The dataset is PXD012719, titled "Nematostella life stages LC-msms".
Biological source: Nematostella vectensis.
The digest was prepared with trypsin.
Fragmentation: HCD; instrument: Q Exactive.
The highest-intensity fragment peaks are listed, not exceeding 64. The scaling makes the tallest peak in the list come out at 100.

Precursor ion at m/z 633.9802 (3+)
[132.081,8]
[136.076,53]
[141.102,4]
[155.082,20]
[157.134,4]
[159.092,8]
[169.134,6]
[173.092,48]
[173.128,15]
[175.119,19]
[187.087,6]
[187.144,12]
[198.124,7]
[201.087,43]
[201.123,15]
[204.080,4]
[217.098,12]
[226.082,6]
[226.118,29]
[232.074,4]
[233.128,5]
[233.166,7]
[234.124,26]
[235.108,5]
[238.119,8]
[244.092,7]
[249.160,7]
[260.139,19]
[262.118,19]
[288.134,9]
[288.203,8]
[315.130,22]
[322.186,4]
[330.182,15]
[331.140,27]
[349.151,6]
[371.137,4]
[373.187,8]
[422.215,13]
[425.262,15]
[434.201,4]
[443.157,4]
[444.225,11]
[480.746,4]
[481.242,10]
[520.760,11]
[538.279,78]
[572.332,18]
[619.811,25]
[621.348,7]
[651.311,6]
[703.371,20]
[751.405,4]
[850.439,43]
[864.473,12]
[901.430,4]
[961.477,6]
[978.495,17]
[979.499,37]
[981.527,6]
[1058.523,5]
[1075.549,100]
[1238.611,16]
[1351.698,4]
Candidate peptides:
1) AENFSLYPQFMFHLR	0.99
Calculated monoisotopic mass: 1898.9138 Da
Matched intensity: 73%
Source protein: Protein transport protein SEC23 (NEMVEDRAFT_v1g187740, A7SB00)
Residues: 574-588
Termini: one end was not made by the enzyme
Residues the ladder does not order: A1-E2, F4-S5
Interpreted peaks: 136.076 = immonium Y; 173.092 = a2; 173.128 = internal-SL-28; 175.119 = y1; 198.124 = internal-PQ-28; 201.087 = b2; 201.123 = internal-SL; 217.098 = internal-FS-18; 226.082 = internal-EN-18; 226.118 = internal-PQ; 234.124 = internal-NF-28; 235.108 = internal-FS; 244.092 = internal-EN; 262.118 = internal-NF; 288.203 = y2; 315.130 = b3; 331.140 = internal-NFS-18; 349.151 = internal-NFS; 373.187 = internal-PQF; 425.262 = y3; 481.242 = y7-17(2+); 538.279 = y8(2+); 572.332 = y4; 619.811 = y9(2+); 703.371 = y5; 850.439 = y6; 961.477 = y7-17; 978.495 = y7; 1058.523 = y8-17; 1075.549 = y8; 1238.611 = y9; 1351.698 = y10